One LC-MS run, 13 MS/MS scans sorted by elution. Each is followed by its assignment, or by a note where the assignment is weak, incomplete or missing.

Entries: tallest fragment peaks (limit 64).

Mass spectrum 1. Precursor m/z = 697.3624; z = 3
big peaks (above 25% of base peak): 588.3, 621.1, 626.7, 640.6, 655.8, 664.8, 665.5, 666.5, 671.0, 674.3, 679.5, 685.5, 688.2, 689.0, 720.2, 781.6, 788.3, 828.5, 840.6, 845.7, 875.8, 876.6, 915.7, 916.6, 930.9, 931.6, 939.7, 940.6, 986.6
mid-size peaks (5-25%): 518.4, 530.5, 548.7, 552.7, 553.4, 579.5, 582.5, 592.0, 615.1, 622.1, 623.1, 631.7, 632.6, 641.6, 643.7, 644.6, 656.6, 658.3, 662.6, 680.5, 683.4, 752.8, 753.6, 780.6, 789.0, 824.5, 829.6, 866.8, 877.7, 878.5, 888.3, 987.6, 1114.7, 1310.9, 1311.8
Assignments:
518.4 y4
655.8 y11++
664.8 y16+++
665.5 y5
720.2 y12++
780.6 b6
788.3 y13++
828.5 y6
829.6 y6 M+1
875.8 y14++
915.7 y7
916.6 y7 M+1
939.7 y15++
986.6 y8
987.6 y8 M+1
1114.7 y9
1310.9 y11
1311.8 y11 M+1
Interpretation: VLQC(pam)HKPVQASYFETLR (confidence 0.90)
Modified residues: propionamide on C4
Stretches of unproven order: P7-V8, E14-R17

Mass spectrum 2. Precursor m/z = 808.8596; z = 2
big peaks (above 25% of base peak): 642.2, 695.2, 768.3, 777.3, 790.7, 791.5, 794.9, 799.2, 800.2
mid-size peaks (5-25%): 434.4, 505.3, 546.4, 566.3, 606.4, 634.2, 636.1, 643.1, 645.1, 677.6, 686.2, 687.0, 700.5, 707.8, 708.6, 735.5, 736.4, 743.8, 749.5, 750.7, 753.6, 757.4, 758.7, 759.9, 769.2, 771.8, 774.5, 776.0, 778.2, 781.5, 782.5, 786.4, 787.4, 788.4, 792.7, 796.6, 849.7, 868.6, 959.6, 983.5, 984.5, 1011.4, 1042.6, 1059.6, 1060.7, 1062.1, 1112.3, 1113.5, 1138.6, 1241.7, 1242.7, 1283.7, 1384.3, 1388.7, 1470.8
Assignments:
434.4 y4
505.3 y5 or b4
606.4 y6
634.2 b5
695.2 y12++
735.5 y7-H2O
749.5 b6
753.6 y7
868.6 y8
983.5 y9
984.5 y9 M+1
1011.4 b8
1112.3 b9 or y10
1241.7 y11
1242.7 y11 M+1
1388.7 y12
1470.8 b13
Interpretation: VEM(ox)EEDDFTASLSK (confidence 0.90)
Modified residues: oxidation on M3
Stretches of unproven order: V1-E2, T9-A10, S11-S13

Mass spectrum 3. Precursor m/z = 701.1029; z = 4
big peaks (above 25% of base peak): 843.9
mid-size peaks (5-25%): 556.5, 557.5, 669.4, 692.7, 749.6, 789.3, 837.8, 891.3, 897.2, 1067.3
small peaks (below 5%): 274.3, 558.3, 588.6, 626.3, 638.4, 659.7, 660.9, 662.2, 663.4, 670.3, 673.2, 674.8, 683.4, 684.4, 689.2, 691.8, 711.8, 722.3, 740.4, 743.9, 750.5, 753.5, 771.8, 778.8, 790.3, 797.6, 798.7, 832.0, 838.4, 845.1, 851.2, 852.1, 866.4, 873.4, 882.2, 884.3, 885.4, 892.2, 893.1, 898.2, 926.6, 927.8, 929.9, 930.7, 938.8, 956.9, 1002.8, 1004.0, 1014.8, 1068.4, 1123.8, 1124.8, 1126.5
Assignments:
274.3 b2
556.5 y5
557.5 y5 M+1
789.3 y20+++
797.6 y7
798.7 y7 M+1
837.8 y21-H2O+++
843.9 y21+++
882.2 b14++
897.2 y22+++
926.6 y8
927.8 y8 M+1
938.8 b15++
956.9 y16++
1067.3 b17++
1123.8 b18++
Interpretation: LC(cam)YNSN(deam)HENLKPQYLEQLPAQLK (confidence 0.40) or LC(cam)YN(deam)SNHENLKPQYLEQLPAQLK (confidence 0.20) or LC(cam)YNSNHEN(deam)LKPQYLEQLPAQLK (confidence 0.20) or LC(cam)YNSNHENLKPQ(deam)YLEQLPAQLK (confidence 0.10)
The doubt is over which residue is modified.

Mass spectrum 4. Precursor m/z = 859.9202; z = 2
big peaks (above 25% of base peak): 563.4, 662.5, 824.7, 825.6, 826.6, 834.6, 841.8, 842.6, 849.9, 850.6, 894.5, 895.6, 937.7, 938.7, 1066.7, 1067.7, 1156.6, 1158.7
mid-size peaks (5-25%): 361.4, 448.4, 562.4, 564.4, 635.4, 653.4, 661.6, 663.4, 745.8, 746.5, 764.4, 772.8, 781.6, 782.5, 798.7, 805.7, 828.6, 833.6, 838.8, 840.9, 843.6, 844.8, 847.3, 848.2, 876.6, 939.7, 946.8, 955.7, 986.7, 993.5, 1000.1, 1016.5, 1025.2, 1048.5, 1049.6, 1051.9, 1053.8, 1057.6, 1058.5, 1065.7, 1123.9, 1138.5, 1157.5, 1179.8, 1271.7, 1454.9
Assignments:
361.4 y3
448.4 y4
563.4 y5
564.4 y5 M+1
635.4 b5-H2O
653.4 b5
662.5 y6
663.4 y6 M+1
764.4 b6-NH3
781.6 b6
825.6 y7
826.6 y7 M+1
850.6 parent-H2O++
876.6 b7-H2O
894.5 b7
895.6 b7 M+1
938.7 y8
939.7 y8 M+1
1057.6 b8
1058.5 b8 M+1
1066.7 y9
1067.7 y9 M+1
1138.5 b9-H2O
1156.6 b9
1157.5 b9 M+1
1179.8 y10
1271.7 b10
1454.9 y12
Interpretation: YTDC(cam)LQLYVN(deam)STLK (confidence 0.98)
Modified residues: carbamidomethylation on C4 and deamidation on N10
Stretches of unproven order: Y1-T2, D3-C4, T12-K14

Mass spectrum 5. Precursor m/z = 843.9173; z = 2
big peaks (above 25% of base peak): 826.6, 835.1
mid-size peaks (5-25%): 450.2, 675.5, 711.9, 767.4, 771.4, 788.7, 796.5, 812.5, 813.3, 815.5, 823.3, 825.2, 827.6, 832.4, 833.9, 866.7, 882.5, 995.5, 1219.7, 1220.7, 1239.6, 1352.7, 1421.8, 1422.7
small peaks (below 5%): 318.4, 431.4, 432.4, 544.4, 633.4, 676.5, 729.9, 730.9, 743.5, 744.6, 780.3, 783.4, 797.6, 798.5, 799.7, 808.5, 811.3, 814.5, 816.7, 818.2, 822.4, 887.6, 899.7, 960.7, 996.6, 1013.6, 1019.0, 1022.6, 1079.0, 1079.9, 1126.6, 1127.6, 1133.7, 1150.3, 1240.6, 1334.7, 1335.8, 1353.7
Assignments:
318.4 y3
431.4 y4
450.2 b4-NH3
544.4 y5
675.5 y6
676.5 y6 M+1
783.4 b7-NH3
788.7 y7
835.1 parent-H2O++
882.5 b8-NH3
887.6 y8
995.5 b9-NH3
996.6 b9-NH3 M+1
1126.6 b10-NH3
1133.7 y10
1220.7 y11
1239.6 b11-NH3
1240.6 b11-NH3 M+1
1334.7 y12
1335.8 y12 M+1
1352.7 b12-NH3
1353.7 b12-NH3 M+1
1421.8 y13
1422.7 y13 M+1
Interpretation: QHSNSN(deam)MVIMLIGNK (confidence 0.60) or QHSN(deam)SNMVIMLIGNK (confidence 0.35)
The doubt is over which residue is modified.

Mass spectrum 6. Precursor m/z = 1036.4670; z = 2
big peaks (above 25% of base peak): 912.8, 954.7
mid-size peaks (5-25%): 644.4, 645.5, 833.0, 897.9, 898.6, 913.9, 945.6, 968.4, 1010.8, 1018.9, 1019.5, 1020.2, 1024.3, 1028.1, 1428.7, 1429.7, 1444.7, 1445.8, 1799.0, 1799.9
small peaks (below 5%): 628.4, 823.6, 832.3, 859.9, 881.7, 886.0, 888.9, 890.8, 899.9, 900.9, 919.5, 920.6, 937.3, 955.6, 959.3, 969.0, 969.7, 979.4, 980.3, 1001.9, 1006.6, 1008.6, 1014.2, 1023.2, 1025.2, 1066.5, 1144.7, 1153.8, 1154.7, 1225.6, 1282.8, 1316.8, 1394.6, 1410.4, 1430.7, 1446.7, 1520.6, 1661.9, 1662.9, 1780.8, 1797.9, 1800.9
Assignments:
628.4 b5
644.4 y5
897.9 b16++
919.5 b8
1006.6 y9
1066.5 b9
1153.8 y10
1316.8 y11
1428.7 b13
1444.7 y13
1797.9 y16
Interpretation: HHHTDGAYFGTGFPHMLF (confidence 0.90)
Modified residues: none
Stretches of unproven order: H3-D5, G6-A7, G10-F13, P14-M16, L17-F18

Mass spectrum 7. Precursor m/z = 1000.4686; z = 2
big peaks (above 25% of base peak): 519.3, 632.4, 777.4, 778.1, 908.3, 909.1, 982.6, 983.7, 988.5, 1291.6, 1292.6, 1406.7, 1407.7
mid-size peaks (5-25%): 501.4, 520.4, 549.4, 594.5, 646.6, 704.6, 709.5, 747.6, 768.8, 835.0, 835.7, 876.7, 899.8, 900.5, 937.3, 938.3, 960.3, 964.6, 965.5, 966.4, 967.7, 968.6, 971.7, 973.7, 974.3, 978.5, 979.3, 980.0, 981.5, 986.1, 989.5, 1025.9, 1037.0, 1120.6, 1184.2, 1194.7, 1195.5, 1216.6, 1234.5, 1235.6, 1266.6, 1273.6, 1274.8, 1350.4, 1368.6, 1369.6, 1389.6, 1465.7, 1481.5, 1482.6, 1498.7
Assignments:
501.4 y4-H2O
519.3 y4
520.4 y4 M+1
632.4 y5
747.6 y6
777.4 y13++
835.0 y14++
908.3 y15++
978.5 b9-NH3
979.3 b9-NH3 M+1
988.5 y8-NH3
989.5 y8-NH3 M+1
1120.6 y9
1216.6 y10-H2O
1234.5 y10
1235.6 y10 M+1
1273.6 y11-H2O
1291.6 y11
1292.6 y11 M+1
1368.6 b12
1369.6 b12 M+1
1389.6 y12-NH3
1406.7 y12
1407.7 y12 M+1
1481.5 b13
1482.6 b13 M+1
Interpretation: ALFDFN(deam)GNDEEDLPFKK (confidence 0.99)
Modified residues: deamidation on N6
Stretches of unproven order: A1-L2, D9-E11, P14-K17

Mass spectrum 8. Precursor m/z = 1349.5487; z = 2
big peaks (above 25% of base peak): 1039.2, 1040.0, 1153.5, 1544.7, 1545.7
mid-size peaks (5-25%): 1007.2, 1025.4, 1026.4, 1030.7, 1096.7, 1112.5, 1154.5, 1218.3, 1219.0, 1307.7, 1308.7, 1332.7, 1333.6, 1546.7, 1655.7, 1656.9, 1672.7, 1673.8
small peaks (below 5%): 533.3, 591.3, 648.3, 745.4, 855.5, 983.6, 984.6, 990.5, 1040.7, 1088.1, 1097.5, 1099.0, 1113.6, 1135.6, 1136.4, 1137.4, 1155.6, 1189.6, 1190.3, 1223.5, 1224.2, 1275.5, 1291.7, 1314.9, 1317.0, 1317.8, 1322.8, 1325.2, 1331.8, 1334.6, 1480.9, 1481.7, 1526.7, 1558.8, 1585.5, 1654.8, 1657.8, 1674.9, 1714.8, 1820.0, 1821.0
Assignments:
591.3 y5
855.5 y7
983.6 y8
990.5 y16++
1025.4 b8
1026.4 b8 M+1
1039.2 y17++
1096.7 y18++
1112.5 y9
1113.6 y9 M+1
1135.6 b9-H2O
1136.4 b9-NH3
1137.4 b9-NH3 M+1
1153.5 b9
1154.5 b9 M+1
1189.6 y19++
1218.3 y20++
1275.5 y10
1291.7 y21++
1332.7 y11
1333.6 y11 M+1
1526.7 y13-H2O
1544.7 y13
1545.7 y13 M+1
1585.5 b13
1654.8 y14-H2O
1655.7 y14-NH3
1656.9 y14-NH3 M+1
1672.7 y14
1673.8 y14 M+1
1714.8 b14
Interpretation: DFGWDPC(cam)FQPDGYEQTYAEM(ox)PK selected as M+1 (confidence 0.99)
Modified residues: carbamidomethylation on C7 and oxidation on M20
Stretches of unproven order: C7-F8, P10-D11, T16-Y17, A18-K22

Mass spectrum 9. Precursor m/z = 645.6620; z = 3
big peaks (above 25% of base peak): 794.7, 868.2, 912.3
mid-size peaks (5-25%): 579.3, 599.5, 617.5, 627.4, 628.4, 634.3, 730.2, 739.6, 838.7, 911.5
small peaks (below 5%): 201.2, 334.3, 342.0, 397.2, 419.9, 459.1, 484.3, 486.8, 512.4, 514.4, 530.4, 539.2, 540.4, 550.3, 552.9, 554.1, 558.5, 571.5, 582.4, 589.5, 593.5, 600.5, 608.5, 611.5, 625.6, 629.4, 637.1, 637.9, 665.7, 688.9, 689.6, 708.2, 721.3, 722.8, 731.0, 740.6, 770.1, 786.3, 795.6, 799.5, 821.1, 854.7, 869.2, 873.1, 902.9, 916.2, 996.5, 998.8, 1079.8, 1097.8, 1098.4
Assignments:
201.2 b2
512.4 y4
579.3 y15+++
625.6 y5
627.4 b11++
730.2 y13++
739.6 y7
740.6 y7 M+1
794.7 y14++
838.7 y8
868.2 y15++
911.5 y16++
998.8 b8
1097.8 b9
Interpretation: ISFEEFC(pam)AVVGGLDIHK (confidence 0.60)

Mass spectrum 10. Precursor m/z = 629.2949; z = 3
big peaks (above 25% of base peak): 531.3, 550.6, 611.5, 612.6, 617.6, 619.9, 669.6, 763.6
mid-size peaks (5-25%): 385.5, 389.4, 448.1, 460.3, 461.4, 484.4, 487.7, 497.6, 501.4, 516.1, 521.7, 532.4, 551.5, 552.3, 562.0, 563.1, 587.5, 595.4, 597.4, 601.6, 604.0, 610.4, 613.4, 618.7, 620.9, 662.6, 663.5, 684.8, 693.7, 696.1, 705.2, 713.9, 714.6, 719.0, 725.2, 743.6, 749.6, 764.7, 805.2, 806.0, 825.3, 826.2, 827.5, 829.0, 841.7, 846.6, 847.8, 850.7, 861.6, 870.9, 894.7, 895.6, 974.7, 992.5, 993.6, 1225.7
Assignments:
389.4 y3
448.1 y8++
460.3 y4
461.4 y4 M+1
484.4 b5-NH3
501.4 b5
521.7 y9++
531.3 y5
532.4 y5 M+1
604.0 b11-H2O++
619.9 y11-H2O++
662.6 y6
663.5 y6 M+1
669.6 b12-H2O++
693.7 y12++
713.9 b13++
749.6 b14++
763.6 y7
764.7 y7 M+1
805.2 b15-H2O++
861.6 b16-H2O++
870.9 b16++
894.7 y8
895.6 y8 M+1
992.5 b9
993.6 b9 M+1
Interpretation: NATN(deam)VEQSFMTMAAEIK (confidence 0.60) or N(deam)ATNVEQSFMTMAAEIK (confidence 0.30)
The doubt is over which residue is modified.

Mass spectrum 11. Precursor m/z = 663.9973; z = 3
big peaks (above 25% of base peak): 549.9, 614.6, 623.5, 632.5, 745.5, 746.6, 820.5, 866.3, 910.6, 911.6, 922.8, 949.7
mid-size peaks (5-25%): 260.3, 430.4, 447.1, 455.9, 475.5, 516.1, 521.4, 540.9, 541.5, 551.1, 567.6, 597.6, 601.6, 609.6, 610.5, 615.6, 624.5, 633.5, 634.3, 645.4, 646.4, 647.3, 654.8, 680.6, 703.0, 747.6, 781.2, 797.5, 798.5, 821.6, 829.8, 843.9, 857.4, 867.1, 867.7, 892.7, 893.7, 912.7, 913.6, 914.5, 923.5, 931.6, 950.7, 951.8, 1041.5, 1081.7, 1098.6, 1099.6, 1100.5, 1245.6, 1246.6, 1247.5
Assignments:
260.3 y2
430.4 y4
447.1 y8++
455.9 b7++
475.5 y9++
521.4 b8++
540.9 y10++ or b9-H2O++
549.9 b9++
597.6 y11++
614.6 b10-H2O++
623.5 b10++
632.5 y6
633.5 y6 M+1
745.5 y7
746.6 y7 M+1
781.2 b13++
797.5 b6
798.5 b6 M+1
866.3 b15++
892.7 y8
893.7 y8 M+1
910.6 b7
911.6 b7 M+1
922.8 b16++
931.6 y9-H2O
949.7 y9
950.7 y9 M+1
1041.5 b8
1098.6 b9
1099.6 b9 M+1
1245.6 b10
1246.6 b10 M+1
Interpretation: HFFSDYLMGFIN(deam)SGILK (confidence 0.95)
Modified residues: deamidation on N12
Stretches of unproven order: H1-Y6, N12-S13, G14-I15

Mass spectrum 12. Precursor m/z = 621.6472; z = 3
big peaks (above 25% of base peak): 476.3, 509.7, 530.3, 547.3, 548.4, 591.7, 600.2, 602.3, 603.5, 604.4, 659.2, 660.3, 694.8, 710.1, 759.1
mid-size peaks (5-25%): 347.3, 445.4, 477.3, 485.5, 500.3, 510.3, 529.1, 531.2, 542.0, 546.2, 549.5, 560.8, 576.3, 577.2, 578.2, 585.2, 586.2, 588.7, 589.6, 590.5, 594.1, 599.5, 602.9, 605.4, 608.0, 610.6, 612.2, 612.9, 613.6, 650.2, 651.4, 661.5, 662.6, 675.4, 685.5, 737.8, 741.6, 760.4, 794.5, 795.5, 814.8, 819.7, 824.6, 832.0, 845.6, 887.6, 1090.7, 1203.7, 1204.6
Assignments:
347.3 y3
445.4 b4
476.3 y4
477.3 y4 M+1
530.3 y5-NH3
531.2 y5-NH3 M+1
547.3 y5
548.4 y5 M+1
602.3 b11++
659.2 b12++
685.5 b13-H2O++
694.8 b13++
710.1 y13++
759.1 b14++
887.6 y8
1090.7 b10
1203.7 b11
1204.6 b11 M+1
Interpretation: FSPLTAN(deam)LMNLLAEN(deam)GR (confidence 0.90)
Modified residues: deamidation on N7 and deamidation on N15
Stretches of unproven order: F1-L4, T5-M9, N15-R17

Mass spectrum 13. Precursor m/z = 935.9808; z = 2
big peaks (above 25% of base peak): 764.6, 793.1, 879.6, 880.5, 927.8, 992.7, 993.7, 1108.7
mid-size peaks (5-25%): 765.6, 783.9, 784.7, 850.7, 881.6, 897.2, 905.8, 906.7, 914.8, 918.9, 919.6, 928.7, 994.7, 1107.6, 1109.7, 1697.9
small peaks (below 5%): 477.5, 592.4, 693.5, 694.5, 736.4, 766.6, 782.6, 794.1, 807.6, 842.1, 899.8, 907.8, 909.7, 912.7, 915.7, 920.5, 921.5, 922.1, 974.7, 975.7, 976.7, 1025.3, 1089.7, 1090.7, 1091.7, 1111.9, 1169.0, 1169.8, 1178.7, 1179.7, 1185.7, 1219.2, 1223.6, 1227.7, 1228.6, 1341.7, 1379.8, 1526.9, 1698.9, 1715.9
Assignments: none
Interpretation: no confident match

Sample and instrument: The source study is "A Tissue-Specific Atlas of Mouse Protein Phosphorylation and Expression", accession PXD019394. Source species: Mus musculus. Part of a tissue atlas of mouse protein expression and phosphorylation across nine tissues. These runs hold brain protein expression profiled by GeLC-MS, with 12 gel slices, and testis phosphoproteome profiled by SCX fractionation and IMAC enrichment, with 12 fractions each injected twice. Sample conditions: run type: fraction series; material: brain; extract: whole proteome, in-gel tryptic digest; fraction: 11. Digestion protease: trypsin. These are CID spectra acquired on LTQ Orbitrap. The fragment scans are low resolution (about ±0.5 m/z).